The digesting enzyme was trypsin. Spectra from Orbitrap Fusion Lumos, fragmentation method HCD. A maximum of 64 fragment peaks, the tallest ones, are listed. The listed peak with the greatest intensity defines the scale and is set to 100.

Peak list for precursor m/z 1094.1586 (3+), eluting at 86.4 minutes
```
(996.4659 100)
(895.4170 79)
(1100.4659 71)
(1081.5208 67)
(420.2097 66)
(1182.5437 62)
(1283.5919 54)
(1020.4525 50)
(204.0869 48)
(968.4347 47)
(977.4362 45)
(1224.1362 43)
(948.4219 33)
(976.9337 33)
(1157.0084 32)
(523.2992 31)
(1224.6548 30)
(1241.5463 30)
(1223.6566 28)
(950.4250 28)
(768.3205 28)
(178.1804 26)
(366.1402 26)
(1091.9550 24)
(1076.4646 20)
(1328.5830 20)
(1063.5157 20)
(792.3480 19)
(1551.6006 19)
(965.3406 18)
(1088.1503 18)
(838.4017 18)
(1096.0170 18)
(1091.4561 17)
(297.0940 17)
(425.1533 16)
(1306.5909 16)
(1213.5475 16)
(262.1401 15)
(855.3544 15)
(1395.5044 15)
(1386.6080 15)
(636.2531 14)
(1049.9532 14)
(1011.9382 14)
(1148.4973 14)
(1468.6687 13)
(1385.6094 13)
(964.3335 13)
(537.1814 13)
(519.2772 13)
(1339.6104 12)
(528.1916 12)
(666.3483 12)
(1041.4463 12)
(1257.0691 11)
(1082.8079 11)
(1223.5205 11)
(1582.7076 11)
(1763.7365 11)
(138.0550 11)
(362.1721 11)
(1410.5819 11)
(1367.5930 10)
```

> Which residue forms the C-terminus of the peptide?
Lysine (K)

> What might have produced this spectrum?
  VFDAGDYSLLC[+57.0215]SGPSENGQTWTGGDFVSADK	99%

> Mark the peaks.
{"y2": 262.14, "b3": 362.17, "y4": 420.21, "y5": 519.28, "y6": 666.35, "b7": 768.32, "y8": 838.40, "b8": 855.35, "y9": 895.42, "y18²⁺": 948.42, "b9-H2O": 950.43, "b9": 968.43, "y19²⁺": 976.93, "y19²⁺ isotope": 977.44, "y10": 996.47, "y20-NH3²⁺": 1011.94, "y20²⁺": 1020.45, "b10-H2O": 1063.52, "b10": 1081.52, "precursor-H2O³⁺": 1088.15, "y21-H2O²⁺": 1091.46, "y21-NH3²⁺": 1091.96, "y21²⁺": 1100.47, "y22-NH3²⁺": 1148.50, "y22²⁺": 1157.01, "y11": 1182.54, "y23²⁺": 1213.55, "b11": 1241.55, "y24²⁺": 1257.07, "y12": 1283.59, "b12": 1328.58, "b13-H2O": 1367.59, "b13": 1385.61, "b13 isotope": 1386.61, "y14": 1468.67, "y15": 1582.71}

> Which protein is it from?
WD repeat-containing protein 7 (Wdr7, Q920I9, Mus musculus), residues 240 to 270 (not unique: other genes encoding it, 1).

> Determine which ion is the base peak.
The identity of the m/z 996.4659 peak is y10: the last 10 residues (TGGDFVSADK), charge 1+.